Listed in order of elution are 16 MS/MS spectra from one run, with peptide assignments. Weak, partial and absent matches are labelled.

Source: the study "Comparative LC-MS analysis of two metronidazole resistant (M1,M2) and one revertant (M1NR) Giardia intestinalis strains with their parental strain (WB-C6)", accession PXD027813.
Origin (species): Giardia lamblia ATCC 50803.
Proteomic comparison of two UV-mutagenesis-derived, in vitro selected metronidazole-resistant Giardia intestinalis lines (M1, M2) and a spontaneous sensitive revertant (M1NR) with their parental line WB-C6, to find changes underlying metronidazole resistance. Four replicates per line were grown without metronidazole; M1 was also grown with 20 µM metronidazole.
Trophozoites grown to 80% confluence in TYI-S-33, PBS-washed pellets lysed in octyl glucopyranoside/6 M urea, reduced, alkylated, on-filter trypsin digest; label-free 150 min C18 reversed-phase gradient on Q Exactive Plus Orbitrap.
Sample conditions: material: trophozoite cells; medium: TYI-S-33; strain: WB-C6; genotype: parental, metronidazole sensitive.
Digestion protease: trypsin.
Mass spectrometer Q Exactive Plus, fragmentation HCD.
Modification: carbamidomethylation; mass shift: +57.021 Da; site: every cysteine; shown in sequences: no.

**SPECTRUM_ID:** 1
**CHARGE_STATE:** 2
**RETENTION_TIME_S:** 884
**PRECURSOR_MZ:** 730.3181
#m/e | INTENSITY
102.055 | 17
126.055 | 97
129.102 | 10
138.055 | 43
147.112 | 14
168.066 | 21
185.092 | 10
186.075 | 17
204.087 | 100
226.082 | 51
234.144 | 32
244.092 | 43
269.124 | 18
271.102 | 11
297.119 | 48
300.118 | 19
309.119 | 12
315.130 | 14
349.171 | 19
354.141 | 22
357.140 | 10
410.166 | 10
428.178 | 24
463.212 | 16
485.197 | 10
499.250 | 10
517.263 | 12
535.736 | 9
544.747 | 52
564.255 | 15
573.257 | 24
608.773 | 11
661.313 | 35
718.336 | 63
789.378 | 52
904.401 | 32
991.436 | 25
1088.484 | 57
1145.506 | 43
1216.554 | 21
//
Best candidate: ENAGPSDAGPTNN[+0.9840]SK
Certainty: 95%
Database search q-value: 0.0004
Measured neutral mass: 1458.622 Da
Stretches of unproven order: E1-N2, P10-T11
Explained peaks: 102.055 a1 | 129.102 y1-18 | 147.112 y1 | 185.092 PS internal | 226.082 b2-18 | 234.144 y2 | 244.092 b2 | 297.119 b3-18 | 300.118 PSD internal | 315.130 b3 | 349.171 y3 | 354.141 b4-18 | 357.140 GPSD internal | 428.178 PTNN[+0.9840] internal | 463.212 y4 | 535.736 y11-18(2+) | 544.747 y11(2+) | 573.257 y12(2+) | 608.773 y13(2+) | 661.313 y6 | 718.336 y7 | 789.378 y8 | 904.401 y9 | 991.436 y10 | 1088.484 y11 | 1145.506 y12 | 1216.554 y13

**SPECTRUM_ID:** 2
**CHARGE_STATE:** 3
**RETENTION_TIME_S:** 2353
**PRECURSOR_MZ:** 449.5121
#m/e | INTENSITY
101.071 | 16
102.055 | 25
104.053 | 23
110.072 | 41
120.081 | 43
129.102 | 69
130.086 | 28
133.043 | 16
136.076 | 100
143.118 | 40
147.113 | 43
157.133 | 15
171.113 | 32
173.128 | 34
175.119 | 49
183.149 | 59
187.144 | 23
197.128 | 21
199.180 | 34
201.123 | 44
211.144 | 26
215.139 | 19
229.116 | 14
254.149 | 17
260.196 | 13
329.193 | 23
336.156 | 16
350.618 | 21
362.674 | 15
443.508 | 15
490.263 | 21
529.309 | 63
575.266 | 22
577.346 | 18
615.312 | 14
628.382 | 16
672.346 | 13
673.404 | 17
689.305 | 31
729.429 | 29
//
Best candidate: NMVSEEESVER with a calcium ion in place of two protons (+37.947 Da) (unlocalised)
Certainty: 35%
Measured neutral mass: 1345.514 Da
Explained peaks: 102.055 immonium E | 104.053 immonium M | 175.119 y1 | 443.508 parent-18(3+) | 490.263 y4

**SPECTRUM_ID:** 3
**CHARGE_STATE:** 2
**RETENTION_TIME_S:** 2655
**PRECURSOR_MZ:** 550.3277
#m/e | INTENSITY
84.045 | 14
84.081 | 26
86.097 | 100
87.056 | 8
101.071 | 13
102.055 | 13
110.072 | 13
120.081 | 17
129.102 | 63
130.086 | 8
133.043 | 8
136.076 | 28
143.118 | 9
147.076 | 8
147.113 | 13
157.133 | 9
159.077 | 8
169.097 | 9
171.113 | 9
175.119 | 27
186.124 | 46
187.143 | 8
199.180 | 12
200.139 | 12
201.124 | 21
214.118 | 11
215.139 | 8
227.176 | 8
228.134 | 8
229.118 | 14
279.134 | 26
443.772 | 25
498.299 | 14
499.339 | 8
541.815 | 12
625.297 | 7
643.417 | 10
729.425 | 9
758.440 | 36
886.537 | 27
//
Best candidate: NVKDELILR
Certainty: 98%
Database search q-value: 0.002
Measured neutral mass: 1098.641 Da
Stretches of unproven order: N1-V2, E5-L8
Explained peaks: 84.045 immonium E-18 | 84.081 immonium K-17 | 86.097 immonium L/I | 87.056 a1 | 102.055 immonium E | 175.119 y1 | 186.124 a2 | 199.180 LI-28 internal | 214.118 b2 | 227.176 LI internal | 443.772 y7(2+) | 541.815 parent-17(2+) | 643.417 y5 | 758.440 y6 | 886.537 y7

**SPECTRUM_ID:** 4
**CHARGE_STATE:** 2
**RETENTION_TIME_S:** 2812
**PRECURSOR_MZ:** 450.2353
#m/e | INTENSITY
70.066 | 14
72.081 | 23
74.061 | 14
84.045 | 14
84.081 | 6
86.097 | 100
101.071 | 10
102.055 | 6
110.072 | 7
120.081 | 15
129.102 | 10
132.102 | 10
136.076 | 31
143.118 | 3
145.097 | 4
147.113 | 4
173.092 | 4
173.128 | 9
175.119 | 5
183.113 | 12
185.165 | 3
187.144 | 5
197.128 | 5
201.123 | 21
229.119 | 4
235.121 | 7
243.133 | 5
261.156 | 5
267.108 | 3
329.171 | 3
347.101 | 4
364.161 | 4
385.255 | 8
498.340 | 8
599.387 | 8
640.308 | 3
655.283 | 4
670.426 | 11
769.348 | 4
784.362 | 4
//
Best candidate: unassigned
Measured neutral mass: 898.456 Da

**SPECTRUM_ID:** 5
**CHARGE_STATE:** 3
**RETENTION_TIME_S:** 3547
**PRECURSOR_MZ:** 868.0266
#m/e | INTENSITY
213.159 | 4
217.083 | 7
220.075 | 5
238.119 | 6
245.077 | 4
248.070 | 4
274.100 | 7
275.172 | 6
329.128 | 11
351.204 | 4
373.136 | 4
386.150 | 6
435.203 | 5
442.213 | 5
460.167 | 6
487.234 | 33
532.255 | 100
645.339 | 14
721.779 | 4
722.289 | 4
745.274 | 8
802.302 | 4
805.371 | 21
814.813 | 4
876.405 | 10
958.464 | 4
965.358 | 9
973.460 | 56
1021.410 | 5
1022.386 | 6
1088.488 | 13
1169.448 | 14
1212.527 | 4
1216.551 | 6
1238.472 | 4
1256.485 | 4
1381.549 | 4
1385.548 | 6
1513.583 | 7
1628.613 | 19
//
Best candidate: CSTCVHGYGFSEGADPACIPCQK selected as M+1
Certainty: 99%
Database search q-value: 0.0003
Measured neutral mass: 2601.058 Da (M+1 peak)
Stretches of unproven order: C1-S2, T3-H6, Q22-K23
Explained peaks: 217.083 SE internal | 220.075 a2 | 248.070 b2 | 275.172 y2 | 329.128 PAC internal | 373.136 EGAD internal | 386.150 PCQ internal | 435.203 y3 | 442.213 PACI internal | 487.234 y8(2+) | 532.255 y4 | 645.339 y5 | 721.779 b13(2+) | 745.274 b6 | 802.302 b7 | 805.371 y6 | 814.813 b15(2+) | 876.405 y7 | 965.358 b8 | 973.460 y8 | 1022.386 b9 | 1088.488 y9 | 1169.448 b10 | 1216.551 y11 | 1238.472 b11-18 | 1256.485 b11 | 1513.583 b14 | 1628.613 b15

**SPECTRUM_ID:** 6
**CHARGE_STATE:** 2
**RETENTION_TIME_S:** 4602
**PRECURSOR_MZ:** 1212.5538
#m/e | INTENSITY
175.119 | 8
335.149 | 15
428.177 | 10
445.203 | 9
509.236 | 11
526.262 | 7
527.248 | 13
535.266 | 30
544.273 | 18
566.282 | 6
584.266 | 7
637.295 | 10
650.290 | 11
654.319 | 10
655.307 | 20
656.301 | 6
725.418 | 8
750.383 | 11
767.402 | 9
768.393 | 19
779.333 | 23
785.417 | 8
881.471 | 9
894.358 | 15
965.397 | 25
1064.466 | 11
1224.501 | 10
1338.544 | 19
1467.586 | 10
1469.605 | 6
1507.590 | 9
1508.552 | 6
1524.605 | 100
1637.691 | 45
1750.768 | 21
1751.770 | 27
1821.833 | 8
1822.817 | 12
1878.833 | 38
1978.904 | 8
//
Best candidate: TTAGNVGALIGENCVADEDSICR selected as M+2
Certainty: 99%
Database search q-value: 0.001
Measured neutral mass: 2423.093 Da (M+2 peak)
Stretches of unproven order: T1-N5, S20-I21
Explained peaks: 175.119 y1 | 335.149 y2 | 428.177 b5-17 | 445.203 b5 | 526.262 b6-18 | 527.248 b6-17 | 535.266 y4 | 544.273 b6 | 584.266 b7-17 | 650.290 y5 | 654.319 b8-18 | 655.307 b8-17 | 767.402 b9-18 | 768.393 b9-17 | 779.333 y6 | 785.417 b9 | 881.471 b10-17 | 894.358 y7 | 965.397 y8 | 1064.466 y9 | 1224.501 y10 | 1338.544 y11 | 1467.586 y12 | 1507.590 y13-17 | 1524.605 y13 | 1637.691 y14 | 1750.768 y15 | 1751.770 y15 iso1 | 1821.833 y16 | 1878.833 y17

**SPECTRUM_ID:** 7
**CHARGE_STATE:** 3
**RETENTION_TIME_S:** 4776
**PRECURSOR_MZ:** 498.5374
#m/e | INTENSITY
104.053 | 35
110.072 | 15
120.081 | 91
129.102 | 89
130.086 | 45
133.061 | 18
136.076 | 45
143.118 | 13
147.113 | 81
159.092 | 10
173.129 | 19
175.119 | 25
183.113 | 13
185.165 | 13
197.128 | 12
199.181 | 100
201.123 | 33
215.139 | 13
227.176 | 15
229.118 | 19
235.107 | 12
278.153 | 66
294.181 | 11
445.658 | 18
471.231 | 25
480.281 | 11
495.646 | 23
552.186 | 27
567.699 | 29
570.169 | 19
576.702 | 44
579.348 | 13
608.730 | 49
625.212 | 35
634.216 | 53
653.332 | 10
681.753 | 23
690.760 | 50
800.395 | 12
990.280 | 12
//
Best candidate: LLDFDVACEDMK with a calcium ion in place of two protons (+37.947 Da); the site is not settled
Certainty: 90%
Measured neutral mass: 1492.590 Da
Explained peaks: 104.053 immonium M | 120.081 immonium F | 129.102 y1-18 | 130.086 y1-17 | 147.113 y1 | 199.181 a2 | 201.123 LD-28 internal | 227.176 b2 | 229.118 LD internal | 278.153 y2 | 445.658 y7(2+) | 567.699 y9-18(2+) | 576.702 y9(2+) | 625.212 y10-18(2+) | 634.216 y10(2+) | 681.753 y11-18(2+) | 690.760 y11(2+)

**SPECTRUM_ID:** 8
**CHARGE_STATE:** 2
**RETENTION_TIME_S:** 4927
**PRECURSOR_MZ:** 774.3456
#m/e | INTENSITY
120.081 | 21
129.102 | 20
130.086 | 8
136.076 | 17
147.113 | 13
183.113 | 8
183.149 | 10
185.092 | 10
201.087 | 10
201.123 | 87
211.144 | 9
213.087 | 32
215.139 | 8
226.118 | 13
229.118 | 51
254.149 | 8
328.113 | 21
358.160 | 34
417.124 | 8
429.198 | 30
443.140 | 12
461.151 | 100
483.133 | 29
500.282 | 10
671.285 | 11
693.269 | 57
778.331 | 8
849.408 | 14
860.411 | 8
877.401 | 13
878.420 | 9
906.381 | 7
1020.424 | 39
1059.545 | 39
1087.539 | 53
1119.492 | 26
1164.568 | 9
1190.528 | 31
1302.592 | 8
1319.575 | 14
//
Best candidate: unidentified
Measured neutral mass: 1546.677 Da

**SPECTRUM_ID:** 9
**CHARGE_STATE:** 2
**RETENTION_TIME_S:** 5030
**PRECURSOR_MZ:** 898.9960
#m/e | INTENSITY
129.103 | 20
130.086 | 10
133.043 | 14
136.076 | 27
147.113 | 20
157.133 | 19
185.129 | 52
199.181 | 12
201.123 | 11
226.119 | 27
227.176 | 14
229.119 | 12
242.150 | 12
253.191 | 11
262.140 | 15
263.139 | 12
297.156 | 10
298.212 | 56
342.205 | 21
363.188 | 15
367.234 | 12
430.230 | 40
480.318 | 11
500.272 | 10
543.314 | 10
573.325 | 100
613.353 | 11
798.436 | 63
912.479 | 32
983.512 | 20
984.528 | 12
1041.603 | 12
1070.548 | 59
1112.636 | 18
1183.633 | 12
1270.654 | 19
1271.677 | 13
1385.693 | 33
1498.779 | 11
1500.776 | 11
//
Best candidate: ALLLDSLSANPQPLTDK selected as M+1
Certainty: 99%
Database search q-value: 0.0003
Measured neutral mass: 1795.977 Da (M+1 peak)
Stretches of unproven order: A1-L2, P11-Q12, P13-L14
Explained peaks: 129.103 y1-18 | 130.086 y1-17 | 147.113 y1 | 157.133 a2 | 185.129 b2 | 199.181 LL-28 internal | 201.123 SL internal | 226.119 PQ internal | 227.176 LL internal | 229.119 LD internal | 262.140 y2 | 298.212 b3 | 342.205 LLD internal | 363.188 y3 | 573.325 y5 | 613.353 b6 | 798.436 y7 | 912.479 y8 | 983.512 y9 | 1070.548 y10 | 1183.633 y11 | 1270.654 y12 | 1385.693 y13 | 1498.779 y14

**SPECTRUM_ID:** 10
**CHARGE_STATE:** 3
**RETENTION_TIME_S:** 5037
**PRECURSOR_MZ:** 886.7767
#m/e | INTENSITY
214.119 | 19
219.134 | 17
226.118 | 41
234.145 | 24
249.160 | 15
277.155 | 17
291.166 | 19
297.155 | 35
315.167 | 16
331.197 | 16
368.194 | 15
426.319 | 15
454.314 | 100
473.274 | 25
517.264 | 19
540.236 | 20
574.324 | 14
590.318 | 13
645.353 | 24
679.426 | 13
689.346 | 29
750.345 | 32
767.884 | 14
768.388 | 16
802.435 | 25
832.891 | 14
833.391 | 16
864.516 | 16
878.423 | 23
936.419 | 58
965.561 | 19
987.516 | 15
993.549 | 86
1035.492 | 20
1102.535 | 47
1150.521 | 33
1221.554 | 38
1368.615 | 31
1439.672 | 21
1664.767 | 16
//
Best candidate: ARIIPQGQEPQAFADVWCDQISK selected as M+1
Certainty: 99%
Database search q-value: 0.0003
Measured neutral mass: 2657.308 Da (M+1 peak)
Stretches of unproven order: A1-I4, P5-Q6, G7-E9, P10-Q11, D19-I21, S22-K23
Explained peaks: 226.118 PQ internal | 234.145 y2 | 297.155 PQA internal | 426.319 a4 | 454.314 b4 | 590.318 y5 | 645.353 b12(2+) | 679.426 b6 | 750.345 y6 | 832.891 y14(2+) | 833.391 y14(2+) iso1 | 936.419 y7 | 993.549 b9 | 1035.492 y8 | 1150.521 y9 | 1221.554 y10 | 1368.615 y11 | 1439.672 y12 | 1664.767 y14

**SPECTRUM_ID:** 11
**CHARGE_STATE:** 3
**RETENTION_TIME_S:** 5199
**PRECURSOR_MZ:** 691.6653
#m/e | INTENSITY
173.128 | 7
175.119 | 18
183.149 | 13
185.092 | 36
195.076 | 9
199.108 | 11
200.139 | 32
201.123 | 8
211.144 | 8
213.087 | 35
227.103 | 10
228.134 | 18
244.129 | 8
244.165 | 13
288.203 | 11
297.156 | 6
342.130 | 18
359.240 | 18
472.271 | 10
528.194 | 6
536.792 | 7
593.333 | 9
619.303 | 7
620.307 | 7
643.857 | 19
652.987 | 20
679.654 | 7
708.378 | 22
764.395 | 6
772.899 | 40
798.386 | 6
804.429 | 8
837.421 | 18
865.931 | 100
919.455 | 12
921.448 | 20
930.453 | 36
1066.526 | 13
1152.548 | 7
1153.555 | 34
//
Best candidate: DPEGEEETLEALREDALR selected as M+1
Certainty: 99%
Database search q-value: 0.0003
Measured neutral mass: 2071.974 Da (M+1 peak)
Stretches of unproven order: A11-D15
Explained peaks: 175.119 y1 | 185.092 a2 | 195.076 b2-18 | 199.108 PE-28 internal | 213.087 b2 | 227.103 PE internal | 288.203 y2 | 342.130 b3 | 359.240 y3 | 472.271 y8(2+) | 528.194 b5 | 536.792 y9(2+) | 593.333 y10(2+) | 643.857 y11(2+) | 652.987 y17(3+) | 708.378 y12(2+) | 772.899 y13(2+) | 837.421 y14(2+) | 865.931 y15(2+) | 921.448 y16-18(2+) | 930.453 y16(2+)

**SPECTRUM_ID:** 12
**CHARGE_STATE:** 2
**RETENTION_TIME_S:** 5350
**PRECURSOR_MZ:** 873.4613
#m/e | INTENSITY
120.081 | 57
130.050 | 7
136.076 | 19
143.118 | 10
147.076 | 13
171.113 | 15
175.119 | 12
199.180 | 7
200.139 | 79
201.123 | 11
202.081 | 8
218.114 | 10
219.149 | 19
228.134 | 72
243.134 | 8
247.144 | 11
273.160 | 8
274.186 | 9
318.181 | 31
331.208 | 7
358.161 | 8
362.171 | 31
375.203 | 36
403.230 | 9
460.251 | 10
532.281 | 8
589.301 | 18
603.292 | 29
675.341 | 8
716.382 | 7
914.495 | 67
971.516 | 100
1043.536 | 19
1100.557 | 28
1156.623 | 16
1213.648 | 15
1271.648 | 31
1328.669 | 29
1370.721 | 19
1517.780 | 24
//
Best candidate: no confident match
Measured neutral mass: 1744.908 Da

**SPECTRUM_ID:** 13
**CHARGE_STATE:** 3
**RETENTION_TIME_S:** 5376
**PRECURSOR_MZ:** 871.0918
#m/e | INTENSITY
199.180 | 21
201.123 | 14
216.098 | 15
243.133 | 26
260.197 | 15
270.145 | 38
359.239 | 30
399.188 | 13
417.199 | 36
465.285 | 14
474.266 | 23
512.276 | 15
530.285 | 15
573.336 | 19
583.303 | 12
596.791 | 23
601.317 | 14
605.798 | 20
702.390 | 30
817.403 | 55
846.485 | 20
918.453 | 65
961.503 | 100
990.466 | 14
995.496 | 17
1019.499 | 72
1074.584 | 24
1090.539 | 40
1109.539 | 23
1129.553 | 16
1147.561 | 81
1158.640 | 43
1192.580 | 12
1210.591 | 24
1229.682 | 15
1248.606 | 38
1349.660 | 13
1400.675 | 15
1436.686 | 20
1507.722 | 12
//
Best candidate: SSLELANSGMLASTTGATTDEVDALR selected as M+1
Certainty: 99%
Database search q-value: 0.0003
Measured neutral mass: 2610.254 Da (M+1 peak)
Stretches of unproven order: S1-E4, N7-M10, A24-R26
Explained peaks: 201.123 SL internal | 243.133 LE internal | 270.145 b3-18 | 359.239 y3 | 399.188 b4-18 | 417.199 b4 | 474.266 y4 | 512.276 b5-18 | 530.285 b5 | 573.336 y5 | 583.303 b6-18 | 601.317 b6 | 702.390 y6 | 817.403 y7 | 918.453 y8 | 990.466 b10 | 1019.499 y9 | 1090.539 y10 | 1129.553 y11-18 | 1147.561 y11 | 1248.606 y12 | 1349.660 y13 | 1436.686 y14 | 1507.722 y15

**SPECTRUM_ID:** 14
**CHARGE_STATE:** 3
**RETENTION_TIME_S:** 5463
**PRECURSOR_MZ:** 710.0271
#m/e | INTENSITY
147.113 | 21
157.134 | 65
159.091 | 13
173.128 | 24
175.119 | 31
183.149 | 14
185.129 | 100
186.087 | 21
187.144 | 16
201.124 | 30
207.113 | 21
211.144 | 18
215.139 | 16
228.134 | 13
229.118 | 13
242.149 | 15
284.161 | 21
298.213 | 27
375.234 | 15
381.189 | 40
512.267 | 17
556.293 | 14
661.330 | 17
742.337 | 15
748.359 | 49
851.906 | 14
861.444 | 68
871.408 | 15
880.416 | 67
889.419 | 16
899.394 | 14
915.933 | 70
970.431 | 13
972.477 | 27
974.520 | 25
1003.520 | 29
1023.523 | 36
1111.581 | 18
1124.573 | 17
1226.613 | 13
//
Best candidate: LALAGFDDVDHIISGNDTVR
Certainty: 99%
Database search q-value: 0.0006
Measured neutral mass: 2127.059 Da
Stretches of unproven order: L1-A2, F6-V9, G15-D17, T18-V19
Explained peaks: 157.134 a2 | 173.128 IS-28 internal | 175.119 y1 | 185.129 b2 | 201.124 IS internal | 242.149 LAG internal | 298.213 b3 | 375.234 y3 | 556.293 y10(2+) | 661.330 y6 | 748.359 y7 | 851.906 y15(2+) | 861.444 y8 | 871.408 y16-18(2+) | 880.416 y16(2+) | 915.933 y17(2+) | 972.477 y18(2+) | 974.520 y9 | 1111.581 y10 | 1226.613 y11

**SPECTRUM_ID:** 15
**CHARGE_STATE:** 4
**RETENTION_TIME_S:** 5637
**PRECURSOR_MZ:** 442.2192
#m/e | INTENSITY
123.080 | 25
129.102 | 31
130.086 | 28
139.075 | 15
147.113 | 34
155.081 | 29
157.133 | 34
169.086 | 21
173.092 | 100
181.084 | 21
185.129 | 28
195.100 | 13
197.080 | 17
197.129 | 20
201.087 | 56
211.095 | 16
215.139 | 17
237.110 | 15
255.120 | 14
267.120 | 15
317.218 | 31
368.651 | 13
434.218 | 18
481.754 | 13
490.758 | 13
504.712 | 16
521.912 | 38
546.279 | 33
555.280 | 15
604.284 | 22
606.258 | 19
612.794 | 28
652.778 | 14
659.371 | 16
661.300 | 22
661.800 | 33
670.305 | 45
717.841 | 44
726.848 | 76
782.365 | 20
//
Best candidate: no peptide assigned
Measured neutral mass: 1764.848 Da

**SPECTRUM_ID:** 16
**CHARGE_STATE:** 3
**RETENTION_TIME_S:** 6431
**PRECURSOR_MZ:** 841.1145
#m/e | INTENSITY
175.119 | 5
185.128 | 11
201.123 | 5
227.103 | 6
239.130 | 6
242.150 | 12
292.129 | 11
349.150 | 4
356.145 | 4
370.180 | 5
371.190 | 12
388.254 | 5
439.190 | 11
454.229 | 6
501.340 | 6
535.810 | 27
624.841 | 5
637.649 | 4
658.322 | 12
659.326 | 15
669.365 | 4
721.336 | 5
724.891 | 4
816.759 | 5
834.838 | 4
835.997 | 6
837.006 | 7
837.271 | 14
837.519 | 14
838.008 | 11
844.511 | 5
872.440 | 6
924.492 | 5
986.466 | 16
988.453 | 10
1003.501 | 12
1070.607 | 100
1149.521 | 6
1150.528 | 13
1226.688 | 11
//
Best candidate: IQEYLADLGYQGVPEETLLQLK selected as M+1
Certainty: 90%
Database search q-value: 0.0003
Measured neutral mass: 2520.322 Da (M+1 peak)
Stretches of unproven order: I1-Q2, Y4-G9, Y10-Q11, G12-V13, P14-E15, E16-L18, Q20-K22
Explained peaks: 185.128 LA internal | 227.103 PE internal | 242.150 b2 | 292.129 YQ internal | 349.150 GYQ internal | 356.145 PEE internal | 371.190 b3 | 388.254 y3 | 501.340 y4 | 535.810 y9(2+) | 669.365 y12-17(2+) | 844.511 y7 | 986.466 b9-17 | 1003.501 b9 | 1070.607 y9 | 1226.688 y11